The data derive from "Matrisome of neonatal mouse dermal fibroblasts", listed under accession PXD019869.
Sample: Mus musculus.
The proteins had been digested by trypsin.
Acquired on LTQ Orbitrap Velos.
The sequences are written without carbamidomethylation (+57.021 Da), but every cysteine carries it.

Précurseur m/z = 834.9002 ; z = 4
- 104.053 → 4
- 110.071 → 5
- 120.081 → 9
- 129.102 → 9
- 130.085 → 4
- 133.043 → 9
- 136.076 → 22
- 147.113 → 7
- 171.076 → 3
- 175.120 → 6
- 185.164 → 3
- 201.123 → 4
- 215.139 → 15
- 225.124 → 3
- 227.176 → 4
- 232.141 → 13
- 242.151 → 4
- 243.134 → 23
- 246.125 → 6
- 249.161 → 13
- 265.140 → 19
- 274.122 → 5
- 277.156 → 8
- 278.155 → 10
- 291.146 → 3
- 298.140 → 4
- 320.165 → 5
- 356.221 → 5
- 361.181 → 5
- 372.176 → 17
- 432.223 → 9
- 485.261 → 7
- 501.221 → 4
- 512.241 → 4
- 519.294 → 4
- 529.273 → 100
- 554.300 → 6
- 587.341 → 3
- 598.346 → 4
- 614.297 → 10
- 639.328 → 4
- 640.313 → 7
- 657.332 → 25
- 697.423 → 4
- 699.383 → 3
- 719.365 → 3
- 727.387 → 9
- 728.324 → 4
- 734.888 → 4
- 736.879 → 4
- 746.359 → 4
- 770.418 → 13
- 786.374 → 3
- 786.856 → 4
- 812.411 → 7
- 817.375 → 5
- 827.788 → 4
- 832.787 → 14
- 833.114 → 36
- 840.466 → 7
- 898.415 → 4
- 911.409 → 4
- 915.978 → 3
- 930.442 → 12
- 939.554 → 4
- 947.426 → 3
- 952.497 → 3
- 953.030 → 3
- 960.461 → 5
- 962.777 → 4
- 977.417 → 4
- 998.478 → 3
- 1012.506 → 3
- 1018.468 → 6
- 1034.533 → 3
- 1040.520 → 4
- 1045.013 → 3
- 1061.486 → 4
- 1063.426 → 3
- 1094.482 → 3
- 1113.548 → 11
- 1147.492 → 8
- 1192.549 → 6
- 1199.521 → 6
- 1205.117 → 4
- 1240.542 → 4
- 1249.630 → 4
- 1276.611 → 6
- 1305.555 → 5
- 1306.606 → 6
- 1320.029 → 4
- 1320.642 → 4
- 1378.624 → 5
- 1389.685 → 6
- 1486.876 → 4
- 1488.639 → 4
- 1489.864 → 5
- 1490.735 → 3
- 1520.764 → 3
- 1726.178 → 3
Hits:
1) LEELELLVSSLREQCTMGTGCCLQPAEGR - secure
PTMs: only the fixed ones
Calculated monoisotopic mass: 3335.5618 Da
Precursor error: +3.0 ppm
Backbone bonds with an ion: 18 of 28
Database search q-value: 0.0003
From protein: Tenascin (Tnc, Q80YX1)
Residues: 126-154
Taxon: Mus musculus
Observed mass: 3335.572 Da
Peak assignments:
104.053	M immonium
133.043	C(cam) immonium
175.120	y1
201.123	internal SL
215.139	a2
225.124	b2-H2O
227.176	internal LL
232.141	y2
242.151	internal LQ
243.134	b2
246.125	internal CL-CO
265.140	y5 2+
274.122	internal CL
298.140	internal PAE
320.165	y6-H2O 2+
361.181	y3
372.176	b3
432.223	y4
485.261	b4
501.221	internal EELE
512.241	y5-NH3
529.273	y5
614.297	b5
639.328	y6-H2O
640.313	y6-NH3
657.332	y6
727.387	b6
770.418	y7
840.466	b7
930.442	y8
939.554	b8
1045.013	b18 2+
1147.492	y10
1199.521	y21 2+
1240.542	y22-NH3 2+
1305.555	y12